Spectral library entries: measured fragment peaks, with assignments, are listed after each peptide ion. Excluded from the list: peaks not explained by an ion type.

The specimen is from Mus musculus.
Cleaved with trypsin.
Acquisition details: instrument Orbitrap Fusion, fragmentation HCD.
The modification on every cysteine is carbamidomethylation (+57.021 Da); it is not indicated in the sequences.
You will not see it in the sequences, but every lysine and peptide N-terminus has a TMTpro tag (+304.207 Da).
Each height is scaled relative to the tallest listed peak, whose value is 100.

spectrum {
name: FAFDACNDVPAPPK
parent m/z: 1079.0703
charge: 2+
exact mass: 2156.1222
M/Z	rel. int.	label
1345.625	11.0	b9 isotope
1344.623	8.7	b9
1246.559	29.2	b8 isotope
1245.556	24.4	b8
1070.554	7.2	parent-NH3++
856.454	15.2	b5
813.518	24.0	y5
785.418	29.2	b4
645.429	100.0	y3
548.376	28.6	y2
523.323	13.4	b2
452.286	19.3	b1
451.322	47.8	y1
305.214	10.6	cleaved tag
}
Conf.: very high, 99%

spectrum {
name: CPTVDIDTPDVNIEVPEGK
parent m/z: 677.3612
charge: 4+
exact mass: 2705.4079
M/Z	rel. int.	label
1206.605	21.2	b8
1105.555	19.3	b7
990.527	19.0	b6
877.444	53.2	b5
833.508	10.1	y5
762.419	20.0	b4
734.439	100.0	y4
663.348	16.7	b3
645.338	17.1	b3-H2O
637.387	26.4	y3
539.285	9.5	internal PDVNI
508.344	52.1	y2
465.247	61.4	b1
451.322	31.1	y1
426.200	28.4	internal PDVN
413.204	13.4	internal PTVD
367.723	50.3	y4++
312.156	11.0	internal PDV
305.216	10.6	cleaved tag
227.103	11.3	internal PE
213.087	24.6	internal PD
201.124	13.9	internal TV
199.108	18.9	internal PT
}
Conf.: very high, 99%

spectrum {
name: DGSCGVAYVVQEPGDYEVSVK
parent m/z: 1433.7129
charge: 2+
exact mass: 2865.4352
M/Z	rel. int.	label
1569.760	36.9	b12
1426.730	39.9	y10
1297.702	62.3	y9
1213.586	69.9	b9
1114.519	83.3	b8
951.456	100.0	b7
880.411	64.5	b6
852.419	57.6	a6
781.354	43.5	b5
637.424	76.1	y3
550.388	51.5	y2
451.324	83.3	y1
420.243	54.5	b1
}
Conf.: high, 90%